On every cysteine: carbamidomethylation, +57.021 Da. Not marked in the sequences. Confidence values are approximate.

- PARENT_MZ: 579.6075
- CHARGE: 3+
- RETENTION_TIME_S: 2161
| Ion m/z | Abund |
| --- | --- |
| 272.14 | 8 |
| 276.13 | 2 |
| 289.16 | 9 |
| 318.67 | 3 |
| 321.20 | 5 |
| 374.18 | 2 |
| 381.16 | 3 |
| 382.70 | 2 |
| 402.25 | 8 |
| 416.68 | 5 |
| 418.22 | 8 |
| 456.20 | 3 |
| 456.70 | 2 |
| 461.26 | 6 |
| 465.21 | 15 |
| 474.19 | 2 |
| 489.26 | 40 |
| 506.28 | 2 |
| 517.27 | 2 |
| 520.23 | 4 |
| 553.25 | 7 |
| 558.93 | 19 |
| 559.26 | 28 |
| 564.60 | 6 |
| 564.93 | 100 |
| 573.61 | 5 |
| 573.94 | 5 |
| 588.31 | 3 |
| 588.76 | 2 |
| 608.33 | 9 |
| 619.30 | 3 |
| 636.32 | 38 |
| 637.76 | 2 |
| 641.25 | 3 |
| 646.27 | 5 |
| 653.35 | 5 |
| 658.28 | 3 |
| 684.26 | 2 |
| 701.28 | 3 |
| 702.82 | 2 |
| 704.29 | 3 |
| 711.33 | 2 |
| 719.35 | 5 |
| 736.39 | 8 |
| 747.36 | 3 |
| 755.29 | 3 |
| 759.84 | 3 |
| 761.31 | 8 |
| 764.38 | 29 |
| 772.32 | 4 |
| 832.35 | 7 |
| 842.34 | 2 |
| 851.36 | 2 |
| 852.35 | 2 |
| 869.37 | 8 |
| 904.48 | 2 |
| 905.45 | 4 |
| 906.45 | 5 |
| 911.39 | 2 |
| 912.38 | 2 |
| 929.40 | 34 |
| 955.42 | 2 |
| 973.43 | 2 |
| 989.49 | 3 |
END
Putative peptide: RFNAFQPATYDLNR + an aluminium ion in place of three protons (+23.958 Da) (site open)
Probability: 0.90
Protein match: ATP synthase subunit d, mitochondrial (CTHT_0014470, G0S1Q8) | Taxon: Chaetomium thermophilum | Observed mass: 1735.801 Da
Interpreted peaks: y(2)-NH3 = 272.14 | y(2) = 289.16 | b(5)(2+) = 318.67 | b(6)-NH3(2+) = 374.18 | b(6)(2+) = 382.70 | y(3) = 402.25 | b(3) = 418.22 | a(4) = 461.26 | b(4) = 489.26 | precursor-H2O(3+) = 573.61 | precursor-H2O(3+)+i = 573.94 | a(5) = 608.33 | b(5)-NH3 = 619.30 | b(5) = 636.32 | y(5) = 704.29 | a(6) = 736.39 | b(6)-NH3 = 747.36 | b(6) = 764.38 | y(8)-H2O = 955.42 | y(8) = 973.43

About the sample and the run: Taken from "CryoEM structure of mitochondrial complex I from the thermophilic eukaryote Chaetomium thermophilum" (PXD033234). Source organism: Thermochaetoides thermophila. Recorded for this sample: material: purified mitochondrial complex I. Peptides were produced with trypsin as the protease. MS instrument: Orbitrap Fusion Lumos | fragmentation: HCD.